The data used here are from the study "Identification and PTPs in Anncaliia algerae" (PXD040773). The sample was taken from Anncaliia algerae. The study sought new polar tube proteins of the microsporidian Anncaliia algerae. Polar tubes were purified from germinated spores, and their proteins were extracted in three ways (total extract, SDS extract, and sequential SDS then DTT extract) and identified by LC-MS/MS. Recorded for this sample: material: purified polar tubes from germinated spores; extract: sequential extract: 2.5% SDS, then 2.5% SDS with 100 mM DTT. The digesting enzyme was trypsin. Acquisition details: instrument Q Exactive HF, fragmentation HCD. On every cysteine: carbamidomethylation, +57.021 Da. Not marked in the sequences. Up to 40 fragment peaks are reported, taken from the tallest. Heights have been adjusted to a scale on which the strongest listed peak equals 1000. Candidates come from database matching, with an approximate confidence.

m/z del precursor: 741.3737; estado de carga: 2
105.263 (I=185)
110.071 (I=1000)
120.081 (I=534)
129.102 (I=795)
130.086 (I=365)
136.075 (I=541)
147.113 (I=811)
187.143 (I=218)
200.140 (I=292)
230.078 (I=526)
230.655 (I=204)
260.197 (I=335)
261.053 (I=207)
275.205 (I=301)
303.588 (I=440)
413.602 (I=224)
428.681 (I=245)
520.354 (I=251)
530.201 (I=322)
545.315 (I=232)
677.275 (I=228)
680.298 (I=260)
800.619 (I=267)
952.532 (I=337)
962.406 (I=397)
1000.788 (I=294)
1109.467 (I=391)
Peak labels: y1 (147.113) | y2 (260.197) | y4 (520.354) | y8 (952.532) | y9++ (545.315) | b2 (230.078) | b4 (530.201) | b5 (677.275) | b8 (962.406) | b9 (1109.467) | y1-H2O (129.102) | y1-NH3 (130.086) | imm. H (110.071) | imm. F (120.081) | imm. Y (136.075)
Candidates, best first:
- DNYHFVGEFLIK: secure, 99%
Molecular formula: C71H100N16O19
Intensity explained: 69%
Bond coverage: 8 of 11
Organism: Anncaliia algerae
Measured neutral mass: 1480.733 Da